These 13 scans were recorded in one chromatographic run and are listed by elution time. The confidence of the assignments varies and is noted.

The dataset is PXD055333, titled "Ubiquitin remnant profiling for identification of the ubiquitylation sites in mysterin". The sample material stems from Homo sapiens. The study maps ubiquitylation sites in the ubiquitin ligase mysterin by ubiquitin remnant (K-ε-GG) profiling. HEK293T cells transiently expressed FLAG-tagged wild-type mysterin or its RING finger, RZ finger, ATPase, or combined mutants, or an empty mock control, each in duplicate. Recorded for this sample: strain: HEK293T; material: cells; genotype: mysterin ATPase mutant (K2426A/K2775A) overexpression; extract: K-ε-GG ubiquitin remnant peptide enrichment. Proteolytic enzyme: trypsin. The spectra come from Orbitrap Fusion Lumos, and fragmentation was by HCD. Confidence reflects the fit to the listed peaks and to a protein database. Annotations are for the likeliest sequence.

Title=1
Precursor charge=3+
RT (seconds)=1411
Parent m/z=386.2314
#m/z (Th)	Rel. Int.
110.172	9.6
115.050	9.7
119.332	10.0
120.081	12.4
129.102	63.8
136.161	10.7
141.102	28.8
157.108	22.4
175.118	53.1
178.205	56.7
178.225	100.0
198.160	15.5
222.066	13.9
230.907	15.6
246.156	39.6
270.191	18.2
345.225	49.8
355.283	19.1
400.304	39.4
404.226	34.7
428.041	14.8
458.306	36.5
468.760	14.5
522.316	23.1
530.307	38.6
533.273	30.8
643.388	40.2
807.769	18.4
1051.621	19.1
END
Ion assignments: y1 = 175.118, y2 = 246.156, y3 = 345.225, y4 = 458.306, y1-H2O = 157.108
Leading candidate: KK[GG]QEALVAR, 80% or K[GG]KQEALVAR, 10%
Too few site-determining ions to place the modification firmly.

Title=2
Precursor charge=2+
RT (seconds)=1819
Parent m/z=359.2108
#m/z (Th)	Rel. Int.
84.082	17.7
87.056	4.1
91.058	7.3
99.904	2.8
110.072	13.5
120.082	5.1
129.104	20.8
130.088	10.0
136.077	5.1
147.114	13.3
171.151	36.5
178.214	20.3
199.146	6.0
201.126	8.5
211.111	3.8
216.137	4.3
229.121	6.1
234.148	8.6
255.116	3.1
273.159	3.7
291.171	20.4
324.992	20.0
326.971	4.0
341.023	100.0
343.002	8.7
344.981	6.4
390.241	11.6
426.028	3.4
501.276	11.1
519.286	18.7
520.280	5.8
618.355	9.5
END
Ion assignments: y1 = 147.114, y2 = 234.148, y3 = 291.171, y4 = 390.241, y5 = 519.286, y6 = 618.355, b2 = 199.146, y1-H2O = 129.104, y1-NH3 = 130.088, y2-H2O = 216.137, y3-H2O = 273.159, y5-H2O = 501.276, a2 = 171.151, K-NH3 immonium = 84.082
Leading candidate: VVEVGSK, 98%

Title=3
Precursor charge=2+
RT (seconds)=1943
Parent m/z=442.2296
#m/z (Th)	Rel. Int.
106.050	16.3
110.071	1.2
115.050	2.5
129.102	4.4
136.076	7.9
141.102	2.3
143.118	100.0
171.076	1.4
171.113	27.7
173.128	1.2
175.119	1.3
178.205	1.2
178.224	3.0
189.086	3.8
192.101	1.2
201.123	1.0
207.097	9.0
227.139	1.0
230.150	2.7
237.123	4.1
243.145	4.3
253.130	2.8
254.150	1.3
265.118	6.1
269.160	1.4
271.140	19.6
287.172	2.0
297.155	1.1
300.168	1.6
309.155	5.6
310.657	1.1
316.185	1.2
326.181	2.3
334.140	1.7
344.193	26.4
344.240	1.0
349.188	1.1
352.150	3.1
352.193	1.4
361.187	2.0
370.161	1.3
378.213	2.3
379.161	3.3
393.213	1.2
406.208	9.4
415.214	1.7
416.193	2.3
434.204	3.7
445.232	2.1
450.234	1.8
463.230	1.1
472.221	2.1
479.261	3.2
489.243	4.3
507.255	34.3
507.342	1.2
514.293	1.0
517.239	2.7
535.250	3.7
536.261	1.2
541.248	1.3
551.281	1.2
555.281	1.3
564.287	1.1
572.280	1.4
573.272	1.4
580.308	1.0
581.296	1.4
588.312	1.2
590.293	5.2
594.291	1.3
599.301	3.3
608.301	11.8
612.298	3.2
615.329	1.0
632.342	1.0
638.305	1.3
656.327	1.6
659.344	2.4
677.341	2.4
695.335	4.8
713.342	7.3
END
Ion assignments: none made
Leading candidate: unknown

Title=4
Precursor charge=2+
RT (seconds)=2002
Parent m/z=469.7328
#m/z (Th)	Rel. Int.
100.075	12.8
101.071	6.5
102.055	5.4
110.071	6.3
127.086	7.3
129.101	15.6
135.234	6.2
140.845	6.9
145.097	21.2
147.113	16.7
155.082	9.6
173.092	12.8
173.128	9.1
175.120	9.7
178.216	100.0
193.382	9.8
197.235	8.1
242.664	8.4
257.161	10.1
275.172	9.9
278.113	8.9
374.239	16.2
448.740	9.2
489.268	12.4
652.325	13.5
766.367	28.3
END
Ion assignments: none made
Leading candidate: no confident match

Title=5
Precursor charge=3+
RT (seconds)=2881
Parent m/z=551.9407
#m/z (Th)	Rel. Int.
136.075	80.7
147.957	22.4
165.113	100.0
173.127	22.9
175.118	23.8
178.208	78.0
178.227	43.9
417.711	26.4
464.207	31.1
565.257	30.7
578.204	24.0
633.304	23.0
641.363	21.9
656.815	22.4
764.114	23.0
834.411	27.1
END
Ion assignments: y1 = 175.118, y4 = 464.207, y5 = 565.257, y12^2 = 656.815, b5 = 641.363, Y immonium = 136.075
Leading candidate: VK[GG]EVAVADYTSSDR, 90%

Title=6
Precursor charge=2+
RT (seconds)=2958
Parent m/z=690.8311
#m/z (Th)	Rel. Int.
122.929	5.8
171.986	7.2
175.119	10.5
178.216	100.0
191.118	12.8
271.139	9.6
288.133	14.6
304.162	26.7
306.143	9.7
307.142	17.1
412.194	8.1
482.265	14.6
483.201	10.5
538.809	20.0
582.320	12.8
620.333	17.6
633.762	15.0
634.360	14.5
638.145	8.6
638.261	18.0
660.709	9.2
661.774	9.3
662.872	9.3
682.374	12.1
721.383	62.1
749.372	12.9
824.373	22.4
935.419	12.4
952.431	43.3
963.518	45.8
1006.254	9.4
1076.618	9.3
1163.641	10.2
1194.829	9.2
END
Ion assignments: y1 = 175.119, y2 = 304.162, y6 = 824.373, y7 = 952.431, y7-NH3 = 935.419, b2-NH3 = 412.194
Leading candidate: WK[GG]QYLEDER, 85%

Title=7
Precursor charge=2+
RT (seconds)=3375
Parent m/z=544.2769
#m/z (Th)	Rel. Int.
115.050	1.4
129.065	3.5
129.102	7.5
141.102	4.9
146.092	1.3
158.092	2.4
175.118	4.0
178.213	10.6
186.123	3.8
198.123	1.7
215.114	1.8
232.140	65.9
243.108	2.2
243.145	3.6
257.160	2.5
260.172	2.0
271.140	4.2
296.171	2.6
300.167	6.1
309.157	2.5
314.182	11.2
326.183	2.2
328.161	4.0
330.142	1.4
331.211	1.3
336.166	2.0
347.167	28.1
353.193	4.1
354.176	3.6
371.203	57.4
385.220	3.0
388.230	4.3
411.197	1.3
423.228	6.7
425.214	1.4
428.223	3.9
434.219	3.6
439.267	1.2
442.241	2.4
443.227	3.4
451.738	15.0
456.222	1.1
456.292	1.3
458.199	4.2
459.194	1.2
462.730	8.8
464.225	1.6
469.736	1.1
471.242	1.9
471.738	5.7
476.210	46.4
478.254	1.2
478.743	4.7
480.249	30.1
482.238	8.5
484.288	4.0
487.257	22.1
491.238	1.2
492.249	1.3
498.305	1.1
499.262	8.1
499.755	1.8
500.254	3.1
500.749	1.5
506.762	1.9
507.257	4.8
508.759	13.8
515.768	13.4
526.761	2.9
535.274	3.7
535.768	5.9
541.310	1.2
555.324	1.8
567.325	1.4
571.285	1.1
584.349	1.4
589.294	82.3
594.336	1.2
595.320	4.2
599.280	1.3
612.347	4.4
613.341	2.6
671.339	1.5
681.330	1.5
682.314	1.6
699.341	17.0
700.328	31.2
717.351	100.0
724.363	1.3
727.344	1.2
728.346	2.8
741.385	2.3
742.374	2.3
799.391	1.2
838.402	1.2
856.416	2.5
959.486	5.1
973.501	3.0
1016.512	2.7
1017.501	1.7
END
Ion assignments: none made
Leading candidate: none found

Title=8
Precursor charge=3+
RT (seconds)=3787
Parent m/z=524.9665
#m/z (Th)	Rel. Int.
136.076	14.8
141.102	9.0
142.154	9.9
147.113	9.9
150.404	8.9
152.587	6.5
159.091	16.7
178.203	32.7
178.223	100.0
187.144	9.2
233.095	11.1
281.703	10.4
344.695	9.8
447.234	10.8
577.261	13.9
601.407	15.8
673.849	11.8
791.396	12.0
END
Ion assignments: none made
Leading candidate: unidentified

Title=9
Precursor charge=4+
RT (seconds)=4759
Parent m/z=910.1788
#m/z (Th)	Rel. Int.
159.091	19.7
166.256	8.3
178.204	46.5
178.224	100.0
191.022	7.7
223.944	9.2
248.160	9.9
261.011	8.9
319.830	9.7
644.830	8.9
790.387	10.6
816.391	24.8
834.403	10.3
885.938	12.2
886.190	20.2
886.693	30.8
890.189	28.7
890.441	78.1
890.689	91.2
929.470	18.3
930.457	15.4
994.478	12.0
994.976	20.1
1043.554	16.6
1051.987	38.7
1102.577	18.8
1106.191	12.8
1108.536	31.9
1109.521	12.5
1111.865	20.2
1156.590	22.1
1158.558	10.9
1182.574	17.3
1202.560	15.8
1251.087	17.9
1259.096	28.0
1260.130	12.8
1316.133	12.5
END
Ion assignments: none made
Leading candidate: unknown

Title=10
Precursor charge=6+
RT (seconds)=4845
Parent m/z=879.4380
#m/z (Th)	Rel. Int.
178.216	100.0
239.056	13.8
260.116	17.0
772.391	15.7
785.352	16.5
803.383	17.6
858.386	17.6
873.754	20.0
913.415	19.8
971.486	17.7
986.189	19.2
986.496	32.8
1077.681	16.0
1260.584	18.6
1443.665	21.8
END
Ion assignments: none made
Leading candidate: no confident match

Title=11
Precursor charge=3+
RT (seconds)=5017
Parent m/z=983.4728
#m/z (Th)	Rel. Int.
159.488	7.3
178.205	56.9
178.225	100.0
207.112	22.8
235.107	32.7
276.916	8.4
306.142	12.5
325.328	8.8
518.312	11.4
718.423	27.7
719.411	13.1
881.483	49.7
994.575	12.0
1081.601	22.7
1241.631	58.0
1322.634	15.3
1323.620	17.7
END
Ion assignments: none made
Leading candidate: unidentified

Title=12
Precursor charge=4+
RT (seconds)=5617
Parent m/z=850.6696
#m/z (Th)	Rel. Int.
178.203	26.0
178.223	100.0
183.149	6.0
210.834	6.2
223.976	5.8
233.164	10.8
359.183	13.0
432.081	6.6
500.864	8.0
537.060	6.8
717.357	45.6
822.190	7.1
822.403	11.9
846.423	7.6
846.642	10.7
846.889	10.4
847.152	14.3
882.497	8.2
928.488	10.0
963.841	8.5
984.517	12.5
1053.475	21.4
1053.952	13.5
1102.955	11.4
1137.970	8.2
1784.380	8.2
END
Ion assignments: none made
Leading candidate: no peptide assigned

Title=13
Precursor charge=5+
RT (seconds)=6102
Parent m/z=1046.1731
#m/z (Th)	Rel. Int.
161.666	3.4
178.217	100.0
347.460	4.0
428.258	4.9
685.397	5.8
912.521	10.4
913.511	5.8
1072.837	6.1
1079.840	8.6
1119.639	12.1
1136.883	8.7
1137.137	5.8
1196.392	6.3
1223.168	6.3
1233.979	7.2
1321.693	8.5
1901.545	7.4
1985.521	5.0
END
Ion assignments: none made
Leading candidate: unknown